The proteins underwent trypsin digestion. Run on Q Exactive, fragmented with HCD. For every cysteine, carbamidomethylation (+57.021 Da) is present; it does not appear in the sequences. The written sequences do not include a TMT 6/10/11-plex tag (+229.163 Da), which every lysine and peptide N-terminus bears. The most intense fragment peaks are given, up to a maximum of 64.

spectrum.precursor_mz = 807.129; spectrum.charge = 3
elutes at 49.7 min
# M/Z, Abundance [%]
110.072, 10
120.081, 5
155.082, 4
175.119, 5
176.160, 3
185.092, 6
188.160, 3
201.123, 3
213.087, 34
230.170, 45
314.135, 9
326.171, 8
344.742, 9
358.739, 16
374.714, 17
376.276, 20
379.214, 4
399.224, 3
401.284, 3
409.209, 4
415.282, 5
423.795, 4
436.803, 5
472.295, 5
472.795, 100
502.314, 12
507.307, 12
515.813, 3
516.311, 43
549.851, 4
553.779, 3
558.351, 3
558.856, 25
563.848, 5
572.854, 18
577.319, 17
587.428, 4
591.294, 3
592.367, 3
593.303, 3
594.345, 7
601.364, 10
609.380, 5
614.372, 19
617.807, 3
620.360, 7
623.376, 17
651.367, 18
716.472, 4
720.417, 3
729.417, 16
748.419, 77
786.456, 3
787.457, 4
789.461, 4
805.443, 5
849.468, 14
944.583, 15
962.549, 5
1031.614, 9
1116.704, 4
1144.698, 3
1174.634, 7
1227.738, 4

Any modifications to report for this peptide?
Yes, list dioxidation on W14.

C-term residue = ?
That is lysine (K).

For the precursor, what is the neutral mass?
Neutral mass: 2418.365 Da; formula: (m/z − 1.00728) × 3.

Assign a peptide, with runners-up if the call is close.
* KELDSITPDITPGW[+31.9898]K, probable, 90%

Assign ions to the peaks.
b4++: 472.795
y4: 748.419
tag ion: 230.170
b5++: 516.311
PD internal: 213.087
y1: 376.276
b7-H2O++: 614.372
y3: 651.367
b6++: 572.854
y4++: 374.714
b7++: 623.376
y2-NH3: 577.319
b9++: 729.417
b2++: 358.739
b4: 944.583
y5: 849.468
b5-H2O++: 507.307
TPD internal: 314.135
b5: 1031.614
PDI internal: 326.171
y2: 594.345
y8: 1174.634
PD-CO internal: 185.092
b6-H2O++: 563.848
b3++: 415.282
y6: 962.549
b2: 716.472
b1: 587.428
PG internal: 155.082
a6: 1116.704
b7-H2O: 1227.738
SI internal: 201.123
b6: 1144.698
SITP internal: 399.224
b9-H2O++: 720.417

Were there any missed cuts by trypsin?
1 (after K1).